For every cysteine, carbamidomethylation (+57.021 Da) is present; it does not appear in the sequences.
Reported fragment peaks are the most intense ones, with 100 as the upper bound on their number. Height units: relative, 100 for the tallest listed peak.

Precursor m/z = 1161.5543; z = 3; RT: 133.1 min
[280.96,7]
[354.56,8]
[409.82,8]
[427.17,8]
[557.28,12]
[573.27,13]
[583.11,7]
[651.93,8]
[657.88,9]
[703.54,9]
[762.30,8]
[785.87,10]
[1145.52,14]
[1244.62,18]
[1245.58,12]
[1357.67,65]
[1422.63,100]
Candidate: SDLRPGSTMEAVLPIMSQFPEIETCVECSAK
Confidence in the match: weak, 60%
Fragment annotation:
- 1422.63: y12
- 1145.52: b11
- 573.27: b11^2+
- 1244.62: b12
- 1357.67: b13
- 557.28: PIMSQ internal

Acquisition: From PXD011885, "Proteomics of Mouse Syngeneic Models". Organism(s): Mus musculus. The sample: strain: RENCA; tumor type: renal cancer; extract: membrane-enriched fraction. enzyme=trypsin. Instrument: Q Exactive; fragmentation: HCD.